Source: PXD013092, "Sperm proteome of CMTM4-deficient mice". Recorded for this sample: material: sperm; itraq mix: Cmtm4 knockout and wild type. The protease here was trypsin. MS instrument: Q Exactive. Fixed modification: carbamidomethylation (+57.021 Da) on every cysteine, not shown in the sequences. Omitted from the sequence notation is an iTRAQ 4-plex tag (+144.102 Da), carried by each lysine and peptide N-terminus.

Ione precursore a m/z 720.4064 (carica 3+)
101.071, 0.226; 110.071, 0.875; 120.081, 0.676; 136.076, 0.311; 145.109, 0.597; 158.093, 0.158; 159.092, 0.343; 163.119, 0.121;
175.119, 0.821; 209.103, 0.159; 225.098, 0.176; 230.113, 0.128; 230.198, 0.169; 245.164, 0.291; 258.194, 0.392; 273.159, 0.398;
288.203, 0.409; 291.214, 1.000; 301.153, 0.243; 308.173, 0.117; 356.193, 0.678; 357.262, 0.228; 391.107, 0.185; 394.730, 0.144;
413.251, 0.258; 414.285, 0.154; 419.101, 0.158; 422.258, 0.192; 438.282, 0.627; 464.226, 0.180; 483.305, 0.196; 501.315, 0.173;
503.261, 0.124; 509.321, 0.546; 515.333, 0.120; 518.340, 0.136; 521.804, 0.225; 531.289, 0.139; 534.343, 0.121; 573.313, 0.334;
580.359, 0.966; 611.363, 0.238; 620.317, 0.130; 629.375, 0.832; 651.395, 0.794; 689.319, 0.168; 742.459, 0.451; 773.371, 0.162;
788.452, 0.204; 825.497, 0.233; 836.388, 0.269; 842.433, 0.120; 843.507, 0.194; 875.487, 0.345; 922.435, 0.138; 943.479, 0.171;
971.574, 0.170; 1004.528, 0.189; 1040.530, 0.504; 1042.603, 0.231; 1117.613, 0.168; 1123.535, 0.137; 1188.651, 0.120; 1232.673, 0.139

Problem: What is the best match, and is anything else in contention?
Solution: LVGSQLTQALESHAAAFK
How sure: confident, 99%
Other candidates: none in contention

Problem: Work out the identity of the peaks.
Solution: y1 at 291.214 | y4 at 580.359 | immonium H at 110.071 | b5 at 629.375 | y5 at 651.395 | immonium F at 120.081 | y2 at 438.282 | whole tag at 145.109 | y3 at 509.321 | b6 at 742.459 | b1 at 258.194 | y7 at 875.487 | TQA internal at 301.153 | b5-H2O at 611.363 | b7-H2O at 825.497 | b9 at 1042.603 | b2 at 357.262 | immonium Q at 101.071 | y6 at 788.452 | b4-H2O at 483.305 | b7 at 843.507 | y8 at 1004.528 | SH internal at 225.098 | b4 at 501.315 | b8 at 971.574 | a1 at 230.198 | y9 at 1117.613 | HA internal at 209.103 | b3 at 414.285 | y6²⁺ at 394.730 | TQ internal at 230.113 | y10 at 1188.651

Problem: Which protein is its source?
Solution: Mannosyl-oligosaccharide glucosidase (Mogs, Q80UM7), residues 349 to 366.

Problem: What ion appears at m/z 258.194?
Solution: The peak at m/z 258.194 is the ion b1, which here means the first residue (L), charge 1+.

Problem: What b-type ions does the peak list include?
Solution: b1, b2, b3, b4, b5, b6, b7, b8 and b9.